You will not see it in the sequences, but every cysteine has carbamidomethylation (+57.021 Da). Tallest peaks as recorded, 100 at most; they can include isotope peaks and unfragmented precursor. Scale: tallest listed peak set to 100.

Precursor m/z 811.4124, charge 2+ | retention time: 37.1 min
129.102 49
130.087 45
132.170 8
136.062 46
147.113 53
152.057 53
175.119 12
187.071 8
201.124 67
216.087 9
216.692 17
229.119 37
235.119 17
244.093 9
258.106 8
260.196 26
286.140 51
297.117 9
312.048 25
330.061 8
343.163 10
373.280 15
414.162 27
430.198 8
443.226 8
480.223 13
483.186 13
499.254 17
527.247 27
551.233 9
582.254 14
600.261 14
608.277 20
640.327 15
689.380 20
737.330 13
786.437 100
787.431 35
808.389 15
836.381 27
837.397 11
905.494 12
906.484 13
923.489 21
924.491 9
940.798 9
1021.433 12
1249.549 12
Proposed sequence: VEGAGGEVHPSNDLIK
Probability correct: 99%
PTMs: none
Theoretical neutral mass: 1620.8107 Da
Explained intensity: 67%
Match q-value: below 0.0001
Protein match: Chaperone protein ClpB (clpB, B4EUX6)
Location: 74-89
Measured neutral mass: 1620.810 Da
Order not fixed by the main ion series: V1-E2, A4-E7, S11-D13
Matched peaks:
786.437	y7
201.124	a2
147.113	y1
286.140	b3
129.102	y1-H2O
130.087	y1-NH3
229.119	b2
414.162	int(PSND)
527.247	int(PSNDL)
836.381	b9
260.196	y2
923.489	y8
689.380	y6
235.119	int(HP)
640.327	int(PSNDLI)
373.280	y3
808.389	a9
600.261	b7
582.254	b7-H2O
906.484	y8-NH3
1249.549	b13
905.494	y8-H2O
343.163	int(NDL)
924.491	y8 M+1
244.093	int(GGE)
258.106	int(EGA)
187.071	int(EG)

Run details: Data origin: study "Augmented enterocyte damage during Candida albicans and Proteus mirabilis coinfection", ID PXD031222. Species listed for the study: Candida albicans and Proteus mirabilis HI4320. Sample conditions: strain: HI4320; medium: KBM cell culture medium; treatment: none (unconditioned medium); time: 5 h. The protease used was trypsin. Instrument used: Q Exactive HF.